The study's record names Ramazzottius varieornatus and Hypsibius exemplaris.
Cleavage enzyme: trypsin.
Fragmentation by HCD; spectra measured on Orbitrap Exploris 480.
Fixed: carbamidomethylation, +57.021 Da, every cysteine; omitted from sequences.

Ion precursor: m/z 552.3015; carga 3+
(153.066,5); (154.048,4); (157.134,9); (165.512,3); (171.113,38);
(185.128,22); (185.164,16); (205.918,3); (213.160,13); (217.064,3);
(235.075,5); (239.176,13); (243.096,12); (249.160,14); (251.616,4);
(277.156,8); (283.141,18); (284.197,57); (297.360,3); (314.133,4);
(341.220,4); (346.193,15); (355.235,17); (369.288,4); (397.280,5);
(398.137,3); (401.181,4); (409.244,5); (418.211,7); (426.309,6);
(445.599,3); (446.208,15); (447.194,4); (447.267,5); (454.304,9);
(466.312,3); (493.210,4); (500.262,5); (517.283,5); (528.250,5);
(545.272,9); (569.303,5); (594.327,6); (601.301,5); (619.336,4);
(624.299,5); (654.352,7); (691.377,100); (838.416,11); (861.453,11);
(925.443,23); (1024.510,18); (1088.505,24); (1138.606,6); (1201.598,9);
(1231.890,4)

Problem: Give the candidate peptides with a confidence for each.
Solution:
  GLLAVIYSM[+15.9949]PGQYVK (prob. 99%)

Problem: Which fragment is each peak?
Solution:
mz,ion
691.377,y6
284.197,b3
171.113,b2
1088.505,y9
925.443,y8
185.128,internal LA
283.141,internal PGQ
1024.510,y9-CH4SO
355.235,b4
185.164,internal VI-CO
346.193,y6^2+
249.160,internal IY-CO
213.160,internal VI
861.453,y8-CH4SO
838.416,y7
157.134,internal LA-CO
545.272,internal PGQYV
454.304,b5
1201.598,y10
277.156,internal IY
594.327,y5
426.309,a5
397.280,internal LLAV
569.303,y10-CH4SO^2+
601.301,y10^2+
235.075,internal SM[+15.9949]
409.244,y3
398.137,internal YSM[+15.9949]
217.064,internal SM[+15.9949]-H2O

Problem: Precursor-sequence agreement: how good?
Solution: Computed m/z 552.3006, giving +1.6 ppm error.